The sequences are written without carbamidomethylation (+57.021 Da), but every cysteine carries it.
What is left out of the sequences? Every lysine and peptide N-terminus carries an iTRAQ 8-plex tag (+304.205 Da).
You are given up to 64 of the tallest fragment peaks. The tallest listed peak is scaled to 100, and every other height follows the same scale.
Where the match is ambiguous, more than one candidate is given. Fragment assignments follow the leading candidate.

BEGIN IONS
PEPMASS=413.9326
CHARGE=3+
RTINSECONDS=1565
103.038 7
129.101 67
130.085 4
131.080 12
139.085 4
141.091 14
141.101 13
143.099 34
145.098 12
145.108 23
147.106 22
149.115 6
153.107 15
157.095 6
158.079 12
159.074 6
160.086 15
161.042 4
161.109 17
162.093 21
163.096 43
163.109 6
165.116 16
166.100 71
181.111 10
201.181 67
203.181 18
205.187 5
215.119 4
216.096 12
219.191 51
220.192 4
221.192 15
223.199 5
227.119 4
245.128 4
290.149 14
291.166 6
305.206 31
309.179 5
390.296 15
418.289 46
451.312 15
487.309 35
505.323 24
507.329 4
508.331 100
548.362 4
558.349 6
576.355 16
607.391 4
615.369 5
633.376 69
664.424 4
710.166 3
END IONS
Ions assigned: 216.096 -> int(SAG), 305.206 -> cleaved tag, 390.296 -> a1, 418.289 -> b1, 451.312 -> y1, 487.309 -> b2-H2O, 505.323 -> b2, 508.331 -> y2, 548.362 -> a3, 558.349 -> b3-H2O, 576.355 -> b3, 607.391 -> y3, 615.369 -> b4-H2O, 633.376 -> b4, 664.424 -> y4
Ranking:
- ISAGVGK	99%
Mods: only the fixed ones; Formula: C41[13C]14H98N14[15N]2O15; Theoretical neutral mass: 1238.7808 Da; Precursor error: -3.9 ppm; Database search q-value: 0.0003; Protein: Ejaculatory bulb-specific protein 1 (Ebp, Q9U6L5); Protein positions: 94-100; Organism: Drosophila melanogaster; Observed mass: 1238.776 Da; Order not fixed by the main ion series: none

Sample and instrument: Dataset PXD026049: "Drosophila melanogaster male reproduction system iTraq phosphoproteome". Sample origin: Drosophila melanogaster. Sample conditions: material: male reproductive system (testis, accessory gland, ejaculatory duct, ejaculatory bulb); extract: TiO2 phosphopeptide enrichment; mixed conditions: Wolbachia wMel-infected and uninfected males, 3 replicates each. The protease here was trypsin. MS2 spectra: HCD, acquired on Q Exactive HF.